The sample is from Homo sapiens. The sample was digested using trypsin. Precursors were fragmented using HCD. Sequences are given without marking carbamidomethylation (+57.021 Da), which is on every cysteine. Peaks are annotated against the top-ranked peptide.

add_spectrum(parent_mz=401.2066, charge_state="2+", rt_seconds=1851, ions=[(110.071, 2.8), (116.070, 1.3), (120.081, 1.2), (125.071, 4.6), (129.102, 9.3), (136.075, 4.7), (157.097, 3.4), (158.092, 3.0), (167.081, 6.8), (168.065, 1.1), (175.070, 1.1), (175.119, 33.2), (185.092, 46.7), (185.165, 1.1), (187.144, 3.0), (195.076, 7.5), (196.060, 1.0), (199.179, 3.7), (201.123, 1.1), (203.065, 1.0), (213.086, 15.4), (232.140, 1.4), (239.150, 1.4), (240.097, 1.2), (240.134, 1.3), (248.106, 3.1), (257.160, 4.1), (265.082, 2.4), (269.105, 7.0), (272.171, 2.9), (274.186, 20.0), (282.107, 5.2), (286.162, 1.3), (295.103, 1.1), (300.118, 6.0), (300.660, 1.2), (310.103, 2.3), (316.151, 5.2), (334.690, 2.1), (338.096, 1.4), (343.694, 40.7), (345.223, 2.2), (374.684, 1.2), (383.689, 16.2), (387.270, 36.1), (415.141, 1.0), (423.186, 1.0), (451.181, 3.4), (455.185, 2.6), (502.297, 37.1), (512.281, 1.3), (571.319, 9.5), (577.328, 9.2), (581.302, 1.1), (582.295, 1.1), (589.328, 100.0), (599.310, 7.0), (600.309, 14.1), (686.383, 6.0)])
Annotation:
- 175.12: y1
- 274.19: y2
- 387.27: y3
- 502.30: y4
- 589.33: y5
- 686.38: y6
- 343.69: y6 2+
- 213.09: b2
- 300.12: b3
- 415.14: b4
- 158.09: y1-NH3
- 257.16: y2-NH3
- 571.32: y5-H2O
- 286.16: y5-H2O 2+
- 334.69: y6-H2O 2+
- 195.08: b2-H2O
- 282.11: b3-H2O
- 185.09: a2
- 175.07: internal SD-CO
- 203.07: internal SD
- 316.15: internal SDL
Peptide: DPSDLVR
Probability correct: 0.99
Molecular formula: C33H56N10O13
Backbone bonds with an ion: 6 of 6
Protein: CMRF35-like molecule 2 (CD300E, Q496F6)
Protein positions: 118-124
Organism: Homo sapiens
Residues the ladder does not order: none